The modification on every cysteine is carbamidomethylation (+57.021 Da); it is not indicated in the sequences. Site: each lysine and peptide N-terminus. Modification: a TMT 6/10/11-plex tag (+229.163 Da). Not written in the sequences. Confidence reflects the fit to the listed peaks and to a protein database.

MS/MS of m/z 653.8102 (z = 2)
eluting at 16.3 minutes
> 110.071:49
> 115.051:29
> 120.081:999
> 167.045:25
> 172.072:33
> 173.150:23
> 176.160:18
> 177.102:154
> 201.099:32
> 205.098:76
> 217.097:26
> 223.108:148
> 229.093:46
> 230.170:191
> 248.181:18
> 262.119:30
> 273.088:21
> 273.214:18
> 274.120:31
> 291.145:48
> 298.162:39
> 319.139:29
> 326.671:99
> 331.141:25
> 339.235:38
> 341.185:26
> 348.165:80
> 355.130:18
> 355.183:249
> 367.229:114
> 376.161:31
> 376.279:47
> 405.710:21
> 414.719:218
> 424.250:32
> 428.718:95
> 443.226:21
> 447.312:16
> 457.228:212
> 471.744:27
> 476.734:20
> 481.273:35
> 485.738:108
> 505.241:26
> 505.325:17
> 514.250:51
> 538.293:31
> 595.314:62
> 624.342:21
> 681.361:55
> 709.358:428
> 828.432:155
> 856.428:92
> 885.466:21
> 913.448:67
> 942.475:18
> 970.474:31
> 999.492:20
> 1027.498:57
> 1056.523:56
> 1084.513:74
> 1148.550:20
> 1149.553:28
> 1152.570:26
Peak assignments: 223.108 is y(2) +FG, 367.229 is b(1) +H, 424.250 is b(2) +G, 481.273 is b(3) +G, 538.293 is b(4) +G, 595.314 is b(5) +G, 709.358 is b(7) +GG, 355.183 is b(7)²⁺, 856.428 is b(8) +F, 428.718 is b(8)²⁺, 913.448 is b(9) +G, 457.228 is b(9)²⁺, 970.474 is b(10) +G, 485.738 is b(10)²⁺, 1027.498 is b(11) +G, 514.250 is b(11)²⁺, 1084.513 is b(12) +G, 205.098 is y(2)-H2O, 262.119 is y(3)-H2O, 319.139 is y(4)-H2O, 476.734 is b(10)-H2O²⁺, 505.241 is b(11)-H2O²⁺, 339.235 is a(1), 681.361 is a(7), 828.432 is a(8), 942.475 is a(10), 999.492 is a(11), 1056.523 is a(12), 115.051 is internal GG, 172.072 is internal GGG, 229.093 is internal GGGG, 110.071 is imm. H, 120.081 is imm. F, 230.170 is whole tag
Proposed peptide: HGGGGGGFGGGGFG
Confidence in the match: 99%
Molecular formula: C54[13C]4H80N17[15N]O17; Calculated monoisotopic mass: 1305.6053 Da; Precursor mass error: +0.4 ppm; Bonds covered: 11 of 13; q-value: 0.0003; Protein match: Keratin, type II cytoskeletal 2 epidermal (KRT2, P35908); Neutral mass: 1305.606 Da

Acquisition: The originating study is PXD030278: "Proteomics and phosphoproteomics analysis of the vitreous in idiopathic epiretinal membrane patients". The sample material stems from Homo sapiens. Sample details: material: vitreous humor. The protein sample was treated with trypsin for digestion. Acquisition: HCD on Orbitrap Exploris 480.